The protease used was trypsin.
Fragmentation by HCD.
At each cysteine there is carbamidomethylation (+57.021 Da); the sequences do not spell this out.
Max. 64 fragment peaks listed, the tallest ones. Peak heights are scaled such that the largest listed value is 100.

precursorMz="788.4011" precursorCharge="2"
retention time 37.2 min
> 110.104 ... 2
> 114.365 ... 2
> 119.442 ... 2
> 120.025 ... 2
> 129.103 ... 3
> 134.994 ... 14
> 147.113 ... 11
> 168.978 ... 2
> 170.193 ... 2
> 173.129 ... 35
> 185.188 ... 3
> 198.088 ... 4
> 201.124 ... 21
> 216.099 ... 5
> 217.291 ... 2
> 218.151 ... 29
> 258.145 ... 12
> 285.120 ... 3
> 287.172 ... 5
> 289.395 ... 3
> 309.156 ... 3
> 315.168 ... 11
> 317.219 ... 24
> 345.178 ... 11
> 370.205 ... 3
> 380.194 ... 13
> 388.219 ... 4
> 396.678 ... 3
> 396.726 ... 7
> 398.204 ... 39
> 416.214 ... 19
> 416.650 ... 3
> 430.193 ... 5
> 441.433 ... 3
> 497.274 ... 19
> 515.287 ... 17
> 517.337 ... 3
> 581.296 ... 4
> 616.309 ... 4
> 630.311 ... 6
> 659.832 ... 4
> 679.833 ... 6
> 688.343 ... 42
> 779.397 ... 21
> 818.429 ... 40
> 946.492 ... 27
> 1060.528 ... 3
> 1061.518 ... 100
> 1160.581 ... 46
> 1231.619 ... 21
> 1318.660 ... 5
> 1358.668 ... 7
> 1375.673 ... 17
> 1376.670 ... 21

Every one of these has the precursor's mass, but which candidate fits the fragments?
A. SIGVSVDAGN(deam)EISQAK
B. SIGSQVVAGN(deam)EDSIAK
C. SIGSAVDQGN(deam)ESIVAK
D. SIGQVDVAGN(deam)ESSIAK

C. Matched b and y ions per candidate: 9 for A, 12 for B, 21 for C and 9 for D.

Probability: 0.98
Ions assigned: 1061.518 y10, 1160.581 y11, 688.343 y14++, 818.429 y8, 398.204 b5-H2O, 173.129 a2, 218.151 y2, 946.492 y9, 317.219 y3, 1231.619 y12, 779.397 p-H2O++, 201.124 b2, 1376.670 y14 isotope, 416.214 b5, 497.274 b6-H2O, 1375.673 y14, 515.287 b6, 258.145 b3, 345.178 b4, 315.168 internal-GSAV, 147.113 y1, 1358.668 b14, 630.311 b7, 679.833 y14-NH3++, 216.099 internal-GSA, 1318.660 y13, 659.832 y13++, 198.088 internal-GSA-H2O, 388.219 a5, 616.309 y12++, 129.103 y1-H2O, 517.337 y5